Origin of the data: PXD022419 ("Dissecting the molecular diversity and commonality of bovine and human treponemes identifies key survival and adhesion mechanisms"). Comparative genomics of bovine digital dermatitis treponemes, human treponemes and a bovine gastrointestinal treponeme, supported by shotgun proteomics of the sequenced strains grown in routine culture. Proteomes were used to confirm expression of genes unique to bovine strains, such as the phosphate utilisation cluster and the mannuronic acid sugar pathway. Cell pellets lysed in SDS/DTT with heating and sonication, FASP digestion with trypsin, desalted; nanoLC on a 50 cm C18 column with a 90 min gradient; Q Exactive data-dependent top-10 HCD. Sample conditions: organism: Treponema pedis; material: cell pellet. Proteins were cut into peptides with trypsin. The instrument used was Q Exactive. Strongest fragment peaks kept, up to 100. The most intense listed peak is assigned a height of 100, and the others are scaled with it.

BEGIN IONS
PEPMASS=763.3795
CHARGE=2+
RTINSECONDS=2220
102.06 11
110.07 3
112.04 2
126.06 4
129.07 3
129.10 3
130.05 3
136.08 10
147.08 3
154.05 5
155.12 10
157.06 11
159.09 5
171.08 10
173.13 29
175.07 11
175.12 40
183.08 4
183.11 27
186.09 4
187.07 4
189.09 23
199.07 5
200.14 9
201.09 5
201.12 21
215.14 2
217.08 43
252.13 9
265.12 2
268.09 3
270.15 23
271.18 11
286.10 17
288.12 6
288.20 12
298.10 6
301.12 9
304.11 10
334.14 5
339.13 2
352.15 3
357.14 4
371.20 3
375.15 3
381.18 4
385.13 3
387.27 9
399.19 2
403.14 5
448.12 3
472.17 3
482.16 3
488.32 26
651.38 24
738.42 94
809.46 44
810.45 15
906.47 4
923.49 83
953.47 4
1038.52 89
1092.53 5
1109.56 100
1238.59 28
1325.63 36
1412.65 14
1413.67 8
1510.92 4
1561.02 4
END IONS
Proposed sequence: LSSEADNASYTVLR (99%)
Chemical formula: C64H104N18O25
Precursor mass error: +1.6 ppm
Explained intensity: 87%
Annotated peaks: 102.06 is immonium E | 136.08 is immonium Y | 147.08 is internal SS-CO | 157.06 is internal SS-H2O | 173.13 is a2 | 175.07 is internal SS | 175.12 is y1 | 183.08 is internal EA-H2O | 183.11 is b2-H2O | 186.09 is internal NA | 187.07 is internal AD | 189.09 is internal SE-CO | 199.07 is internal SE-H2O | 201.09 is internal EA | 201.12 is b2 | 217.08 is internal SE | 265.12 is internal YT | 270.15 is b3-H2O | 271.18 is y2-NH3 | 286.10 is internal SSE-H2O | 288.12 is internal SEA | 288.20 is y2 | 301.12 is internal ADN | 304.11 is internal SSE | 334.14 is internal SYT-H2O | 352.15 is internal SYT | 375.15 is internal SSEA | 387.27 is y3 | 399.19 is b4-H2O | 403.14 is internal SEAD | 488.32 is y4 | 651.38 is y5 | 738.42 is y6 | 809.46 is y7 | 906.47 is y8-NH3 | 923.49 is y8 | 1038.52 is y9 | 1092.53 is y10-NH3 | 1109.56 is y10 | 1238.59 is y11 | 1325.63 is y12 | 1412.65 is y13